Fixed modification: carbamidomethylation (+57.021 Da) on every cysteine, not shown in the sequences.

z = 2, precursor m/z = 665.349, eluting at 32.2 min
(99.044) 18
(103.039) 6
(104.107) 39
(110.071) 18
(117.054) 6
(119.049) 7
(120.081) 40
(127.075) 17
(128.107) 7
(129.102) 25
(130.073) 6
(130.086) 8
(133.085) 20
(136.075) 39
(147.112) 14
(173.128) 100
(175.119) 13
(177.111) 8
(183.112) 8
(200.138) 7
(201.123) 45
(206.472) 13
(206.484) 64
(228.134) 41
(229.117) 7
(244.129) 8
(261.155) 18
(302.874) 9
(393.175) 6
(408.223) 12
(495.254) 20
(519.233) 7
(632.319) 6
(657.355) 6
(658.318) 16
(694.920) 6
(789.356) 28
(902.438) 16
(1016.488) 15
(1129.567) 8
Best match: SIINIMYSFNK (90%)
Modified residues: none
Chemical formula: C61H96N14O17S
Monoisotopic mass: 1328.6799 Da
Matched intensity: 62%
Bonds covered: 9 of 10
Protein match: Mitochondrial outer membrane protein SLC25A46 (Slc25a46, Q9CQS4)
Location: 142-152
Taxon: Mus musculus
Observed mass: 1328.683 Da
Residues the ladder does not order: S1-I2
Peak identities: {"y1": 147.112, "y2": 261.155, "y3": 408.223, "y4": 495.254, "y5": 658.318, "y6": 789.356, "y7": 902.438, "y8": 1016.488, "y9": 1129.567, "b2": 201.123, "y1-H2O": 129.102, "y1-NH3": 130.086, "y2-NH3": 244.129, "b2-H2O": 183.112, "a2": 173.128, "IN-CO internal": 200.138, "IN internal": 228.134, "immonium F": 120.081, "immonium Y": 136.075}

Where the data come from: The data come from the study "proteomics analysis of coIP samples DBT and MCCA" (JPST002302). Sample source (organism): Mus musculus. Sample details: treatment: anti-DBT antibody pull-down. Digestion protease: trypsin. Fragmentation: HCD; instrument: Q Exactive.